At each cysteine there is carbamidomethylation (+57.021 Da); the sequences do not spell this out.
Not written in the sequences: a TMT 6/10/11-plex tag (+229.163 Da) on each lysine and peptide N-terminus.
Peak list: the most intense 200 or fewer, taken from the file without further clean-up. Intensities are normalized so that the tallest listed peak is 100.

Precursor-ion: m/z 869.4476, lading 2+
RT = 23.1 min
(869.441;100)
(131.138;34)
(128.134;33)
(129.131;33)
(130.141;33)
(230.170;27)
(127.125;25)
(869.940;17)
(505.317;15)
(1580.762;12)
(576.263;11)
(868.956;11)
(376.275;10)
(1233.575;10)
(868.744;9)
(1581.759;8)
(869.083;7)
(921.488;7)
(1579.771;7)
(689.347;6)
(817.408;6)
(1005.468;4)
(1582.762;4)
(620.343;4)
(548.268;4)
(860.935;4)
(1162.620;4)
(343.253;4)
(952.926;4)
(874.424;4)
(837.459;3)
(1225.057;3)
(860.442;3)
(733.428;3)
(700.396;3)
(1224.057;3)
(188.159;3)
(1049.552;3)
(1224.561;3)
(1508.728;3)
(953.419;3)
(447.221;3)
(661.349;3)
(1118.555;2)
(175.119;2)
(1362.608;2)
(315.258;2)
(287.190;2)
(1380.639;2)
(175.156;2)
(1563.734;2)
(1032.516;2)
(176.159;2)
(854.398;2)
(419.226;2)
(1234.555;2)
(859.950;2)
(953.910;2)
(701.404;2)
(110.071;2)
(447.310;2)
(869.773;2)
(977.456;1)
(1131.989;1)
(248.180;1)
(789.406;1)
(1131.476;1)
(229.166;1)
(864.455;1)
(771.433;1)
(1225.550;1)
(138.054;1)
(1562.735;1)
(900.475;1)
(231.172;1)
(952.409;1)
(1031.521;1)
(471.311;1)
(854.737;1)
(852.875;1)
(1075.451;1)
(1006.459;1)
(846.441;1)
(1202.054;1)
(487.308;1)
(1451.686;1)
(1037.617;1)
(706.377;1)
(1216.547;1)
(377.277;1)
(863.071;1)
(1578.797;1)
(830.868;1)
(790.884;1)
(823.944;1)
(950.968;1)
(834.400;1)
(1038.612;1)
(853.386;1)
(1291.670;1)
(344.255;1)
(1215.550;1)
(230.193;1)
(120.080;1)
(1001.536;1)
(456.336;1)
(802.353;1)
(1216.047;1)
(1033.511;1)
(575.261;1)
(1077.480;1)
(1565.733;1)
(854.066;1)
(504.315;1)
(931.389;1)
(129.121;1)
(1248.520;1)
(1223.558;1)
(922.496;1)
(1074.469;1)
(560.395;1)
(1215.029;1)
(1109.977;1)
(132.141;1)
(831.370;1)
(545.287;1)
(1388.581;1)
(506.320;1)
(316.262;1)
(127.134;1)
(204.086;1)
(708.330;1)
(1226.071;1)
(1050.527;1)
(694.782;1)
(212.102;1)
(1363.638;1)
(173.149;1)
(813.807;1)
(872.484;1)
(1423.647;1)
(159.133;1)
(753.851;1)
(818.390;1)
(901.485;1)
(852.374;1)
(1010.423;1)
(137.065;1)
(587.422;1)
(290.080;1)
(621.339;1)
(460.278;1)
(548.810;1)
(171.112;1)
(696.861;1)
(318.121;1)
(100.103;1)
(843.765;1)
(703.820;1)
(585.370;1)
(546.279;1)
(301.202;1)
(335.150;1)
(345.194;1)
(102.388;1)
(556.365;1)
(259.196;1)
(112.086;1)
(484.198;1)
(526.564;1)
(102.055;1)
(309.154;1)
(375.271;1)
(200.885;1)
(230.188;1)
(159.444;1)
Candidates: {"GCEIQGMLDEK": "99%"}
Theoretical neutral mass: 1736.8843 Da | Cleavages seen: 10 of 10 | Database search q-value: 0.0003 | From protein: RNA helicase aquarius (AQR, A0A8V0XHD1) | Protein's organism: Gallus gallus | Measured neutral mass: 1736.881 Da | Order not fixed by the main ion series: none
Assigned peaks: 869.441 -> p++, 131.138 -> reporter ion, 128.134 -> reporter ion, 129.131 -> reporter ion, 130.141 -> reporter ion, 230.170 -> tag ion, 127.125 -> reporter ion, 869.940 -> p++ iso1, 505.317 -> y2, 576.263 -> b3, 376.275 -> y1, 1233.575 -> b9, 921.488 -> y6, 689.347 -> b4, 817.408 -> b5, 1005.468 -> b7, 620.343 -> y3, 548.268 -> a3, 860.935 -> p-NH3++, 1162.620 -> y8, 874.424 -> b6, 860.442 -> p-H2O++, 733.428 -> y4, 1049.552 -> y7, 447.221 -> b2, 661.349 -> a4, 1118.555 -> b8, 1362.608 -> b10, 287.190 -> b1, 1032.516 -> y7-NH3, 419.226 -> a2, 789.406 -> a5, 231.172 -> tag ion iso1, 487.308 -> y2-H2O, 1451.686 -> y10, 377.277 -> y1 iso1, 1291.670 -> y9, 1033.511 -> y7-NH3 iso1, 922.496 -> y6 iso1, 132.141 -> reporter ion iso1, 506.320 -> y2 iso1, 127.134 -> reporter ion, 290.080 -> internal CE, 259.196 -> a1, 102.055 -> imm E

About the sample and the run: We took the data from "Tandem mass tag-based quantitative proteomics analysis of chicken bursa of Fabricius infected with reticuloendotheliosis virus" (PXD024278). organism=Gallus gallus. Conditions of this sample: strain: specific-pathogen-free chicken; material: bursa of Fabricius; fraction: 5. The digestion used trypsin. The fragmentation method was HCD, and the measurements were made on Q Exactive Plus.